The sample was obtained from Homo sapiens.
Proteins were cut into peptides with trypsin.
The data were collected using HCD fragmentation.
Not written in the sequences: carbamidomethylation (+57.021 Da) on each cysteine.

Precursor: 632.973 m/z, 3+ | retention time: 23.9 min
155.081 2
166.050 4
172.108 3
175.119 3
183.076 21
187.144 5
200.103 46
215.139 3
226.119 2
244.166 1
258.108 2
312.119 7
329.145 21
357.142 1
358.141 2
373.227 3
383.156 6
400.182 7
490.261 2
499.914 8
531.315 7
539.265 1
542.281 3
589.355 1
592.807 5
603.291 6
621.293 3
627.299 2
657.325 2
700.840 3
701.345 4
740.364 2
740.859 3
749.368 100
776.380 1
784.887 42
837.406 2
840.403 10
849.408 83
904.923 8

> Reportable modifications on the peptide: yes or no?
The answer is no.

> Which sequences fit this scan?
AQEAPSETPRGPGESVER
Confidence in the match: secure

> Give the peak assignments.
internal GP 155.081
a2 172.108
y1 175.119
b2-NH3 183.076
b2 200.103
internal QE 258.108
b3-NH3 312.119
b3 329.145
b4-NH3 383.156
b4 400.182
y4 490.261
y10²⁺ 542.281
y11²⁺ 592.807
precursor-NH3³⁺ 627.299
y12²⁺ 657.325
y13²⁺ 700.840
y13²⁺ M+1 701.345
y14-H2O²⁺ 740.364
y14-NH3²⁺ 740.859
y14²⁺ 749.368
y15-NH3²⁺ 776.380
y15²⁺ 784.887
y16-H2O²⁺ 840.403
y16²⁺ 849.408
y17-NH3²⁺ 904.923

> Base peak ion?
m/z 749.368, ion y14²⁺, the last 14 residues (PSETPRGPGESVER), charge 2+.

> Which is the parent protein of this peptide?
Zinc finger protein 646 (ZNF646, O15015), residues 1641 to 1658.

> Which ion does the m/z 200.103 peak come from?
The peak at m/z 200.103 comes from b2, that is, the first 2 residues (AQ), charge 1+.